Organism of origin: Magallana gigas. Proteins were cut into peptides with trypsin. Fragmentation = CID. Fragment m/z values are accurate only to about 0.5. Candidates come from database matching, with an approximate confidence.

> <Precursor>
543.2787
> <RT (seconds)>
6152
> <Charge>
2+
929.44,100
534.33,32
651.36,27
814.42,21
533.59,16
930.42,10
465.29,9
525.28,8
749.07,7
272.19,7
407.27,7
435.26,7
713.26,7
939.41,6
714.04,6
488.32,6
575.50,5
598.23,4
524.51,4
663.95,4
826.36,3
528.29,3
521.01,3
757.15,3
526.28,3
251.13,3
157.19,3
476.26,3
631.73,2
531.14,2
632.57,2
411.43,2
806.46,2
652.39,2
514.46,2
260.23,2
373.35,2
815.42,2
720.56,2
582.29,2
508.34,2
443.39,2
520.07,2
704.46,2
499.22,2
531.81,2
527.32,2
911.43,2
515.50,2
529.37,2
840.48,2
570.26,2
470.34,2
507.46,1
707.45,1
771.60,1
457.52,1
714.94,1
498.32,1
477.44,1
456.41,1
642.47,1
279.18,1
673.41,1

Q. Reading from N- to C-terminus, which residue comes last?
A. The residue is lysine (K).

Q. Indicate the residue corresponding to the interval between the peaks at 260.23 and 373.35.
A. A difference of 113.12 is observed; it matches leucine or isoleucine (L/I), residue mass 113.08.

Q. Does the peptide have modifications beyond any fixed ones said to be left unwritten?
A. None.

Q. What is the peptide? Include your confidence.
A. GVDYYDILK
Conf.: very high, 99%

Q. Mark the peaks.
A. b2 157.19, y2 260.23, b3 272.19, y3 373.35, b4 435.26, y7 2+ 465.29, y4 488.32, precursor-H2O 2+ 534.33, b5 598.23, y5 651.36, y5 M+1 652.39, b6 713.26, y6 814.42, y6 M+1 815.42, b7 826.36, y7 929.44, y7 M+1 930.42, b8 939.41

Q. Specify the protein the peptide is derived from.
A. DnaJ homolog subfamily B member 13 (CGI_10006977, K1QF03), residues 2 to 10.

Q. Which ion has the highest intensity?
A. The ion y7 accounts for m/z 929.44: the last 7 residues (DYYDILK), charge 1+.

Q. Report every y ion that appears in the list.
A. y2, y3, y4, y5, y6 and y7.